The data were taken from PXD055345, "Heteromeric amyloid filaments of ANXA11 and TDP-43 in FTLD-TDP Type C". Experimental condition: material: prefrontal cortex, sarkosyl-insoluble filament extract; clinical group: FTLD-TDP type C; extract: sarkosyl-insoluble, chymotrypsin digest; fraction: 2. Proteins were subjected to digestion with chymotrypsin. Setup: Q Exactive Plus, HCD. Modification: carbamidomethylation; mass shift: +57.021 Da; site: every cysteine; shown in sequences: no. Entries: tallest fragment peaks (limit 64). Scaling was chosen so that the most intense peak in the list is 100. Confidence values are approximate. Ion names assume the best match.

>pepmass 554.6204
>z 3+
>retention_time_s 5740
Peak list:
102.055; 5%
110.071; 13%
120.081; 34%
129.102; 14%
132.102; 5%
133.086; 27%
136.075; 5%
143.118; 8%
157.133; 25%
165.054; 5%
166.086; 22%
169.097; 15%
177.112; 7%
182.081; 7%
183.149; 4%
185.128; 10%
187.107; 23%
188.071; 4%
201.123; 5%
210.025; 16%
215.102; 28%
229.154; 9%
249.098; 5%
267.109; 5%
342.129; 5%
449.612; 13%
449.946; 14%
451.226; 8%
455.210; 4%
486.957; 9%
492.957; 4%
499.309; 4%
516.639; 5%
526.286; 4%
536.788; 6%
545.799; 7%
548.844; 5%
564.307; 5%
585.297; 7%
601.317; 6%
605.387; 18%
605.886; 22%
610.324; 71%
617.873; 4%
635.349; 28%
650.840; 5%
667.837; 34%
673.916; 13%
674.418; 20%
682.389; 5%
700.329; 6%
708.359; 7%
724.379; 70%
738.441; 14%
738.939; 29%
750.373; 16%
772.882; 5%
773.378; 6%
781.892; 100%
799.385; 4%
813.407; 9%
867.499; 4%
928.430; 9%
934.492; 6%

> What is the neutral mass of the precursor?
It comes to 1660.839 Da, via (m/z − 1.00728) × 3.

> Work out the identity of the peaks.
166.09 is y1+ +F | 451.23 is y3+ +RE | 564.31 is y4+ +L | 635.35 is y5+ +A | 750.37 is y6+ +D | 934.49 is y8+ +AI | 545.80 is y9++ +R | 610.32 is y10++ +E | 667.84 is y11++ +D | 724.38 is y12++ +L | 781.89 is y13++ +D | 215.10 is b2+ +VD | 799.39 is b7+ | 601.32 is y10-H2O++ | 772.88 is y13-H2O++ | 773.38 is y13-NH3++ | 187.11 is a2+ | 157.13 is int AI-CO | 185.13 is int AI | 102.06 is imm(E) | 120.08 is imm(F)

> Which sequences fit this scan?
VDLDERAIDALREF, confident, 99%